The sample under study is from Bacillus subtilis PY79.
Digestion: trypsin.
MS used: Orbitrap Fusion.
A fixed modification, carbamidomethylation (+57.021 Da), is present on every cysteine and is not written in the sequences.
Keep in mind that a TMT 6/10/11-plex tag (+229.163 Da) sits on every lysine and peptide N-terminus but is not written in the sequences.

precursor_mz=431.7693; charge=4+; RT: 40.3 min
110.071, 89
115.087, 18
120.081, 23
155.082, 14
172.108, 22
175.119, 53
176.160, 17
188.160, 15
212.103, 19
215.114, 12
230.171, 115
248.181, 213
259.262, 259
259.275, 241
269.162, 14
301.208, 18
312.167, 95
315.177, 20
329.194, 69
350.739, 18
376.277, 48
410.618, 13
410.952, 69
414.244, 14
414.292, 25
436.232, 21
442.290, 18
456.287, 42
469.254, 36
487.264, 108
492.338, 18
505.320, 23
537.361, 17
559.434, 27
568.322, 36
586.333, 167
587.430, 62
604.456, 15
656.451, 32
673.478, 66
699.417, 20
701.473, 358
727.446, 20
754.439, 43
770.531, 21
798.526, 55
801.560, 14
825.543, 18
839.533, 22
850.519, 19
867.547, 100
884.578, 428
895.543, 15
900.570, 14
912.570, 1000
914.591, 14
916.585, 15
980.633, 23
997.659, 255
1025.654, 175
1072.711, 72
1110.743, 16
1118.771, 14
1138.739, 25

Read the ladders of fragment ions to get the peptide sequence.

With m/z 431.7693 and charge 4+, the precursor has a neutral mass of 1723.048 Da.

y series, read from the C-terminus, starting from water plus a proton (19.018):
y1 175.119: +156.101 = R
y3 329.194: +154.075 = a gap (could be G + P, in either order)
y5 487.264: +158.070 = a gap (could be A + S, or G + T, in either order)
y6 586.333: +99.069 = V
y7 699.417: +113.084 = L/I
Last y ion to MH+: 1024.64 = residues not identified by this step

The b-ion series, read from the N-terminus, with a start of 1.007 (one proton):
b1 587.430: +586.423 = K(+229.16) with the terminal +229.16
b2 701.473: +114.043 = N
b3 798.526: +97.053 = P
b4 912.570: +114.044 = N
b5 1025.654: +113.084 = L/I
b6 1138.739: +113.085 = L/I

Partial sequence: KNPNLLV{158.070}{154.075}R. Leu and Ile weigh the same, so both are written L.

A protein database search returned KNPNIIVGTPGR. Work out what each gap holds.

158.070 Da is GT, whose residues add up to 158.069.
154.075 Da is PG, whose residues add up to 154.074.
Its calculated mass is 1723.051 Da, and the precursor gives 1723.048.

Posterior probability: 99%
Fragment assignments: 912.570 = b4, 884.578 = a4, 701.473 = b2, 997.659 = a5, 1025.654 = b5, 586.333 = y6, 230.171 = whole tag, 487.264 = y5, 312.167 = y3-NH3, 329.194 = y3, 673.478 = a2, 587.430 = b1, 798.526 = b3, 175.119 = y1, 568.322 = y6-H2O, 469.254 = y5-H2O, 559.434 = a1, 1138.739 = b6, 770.531 = a3, 699.417 = y7, 212.103 = NP internal, 1110.743 = a6, 895.543 = b4-NH3, 155.082 = PG internal, 215.114 = y2-NH3